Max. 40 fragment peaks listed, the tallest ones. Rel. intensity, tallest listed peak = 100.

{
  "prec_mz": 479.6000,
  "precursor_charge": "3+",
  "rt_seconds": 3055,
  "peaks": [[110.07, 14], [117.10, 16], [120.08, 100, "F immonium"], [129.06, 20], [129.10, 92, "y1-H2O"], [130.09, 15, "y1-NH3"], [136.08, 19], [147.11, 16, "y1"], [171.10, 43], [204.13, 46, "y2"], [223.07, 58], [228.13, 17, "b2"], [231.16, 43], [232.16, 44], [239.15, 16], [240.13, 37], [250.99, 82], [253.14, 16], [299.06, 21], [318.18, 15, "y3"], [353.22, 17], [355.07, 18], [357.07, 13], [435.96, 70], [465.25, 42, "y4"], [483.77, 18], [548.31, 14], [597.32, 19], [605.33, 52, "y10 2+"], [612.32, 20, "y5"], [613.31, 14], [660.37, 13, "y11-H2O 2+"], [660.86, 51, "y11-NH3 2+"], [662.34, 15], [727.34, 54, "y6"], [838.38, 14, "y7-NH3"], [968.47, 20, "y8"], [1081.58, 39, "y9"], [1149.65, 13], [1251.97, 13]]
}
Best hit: VQKLLQDFFNGK - 99%
Modifications: none | Monoisotopic mass: 1435.7823 Da | Precursor mass error: -2.9 ppm | Bond coverage: 9 of 11 | Protein match: Heat shock 70 kDa protein 6 (HSPA6, P17066) | Observed mass: 1435.778 Da

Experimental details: The biological material was derived from Homo sapiens. The digesting enzyme was trypsin. Fragmentation | HCD.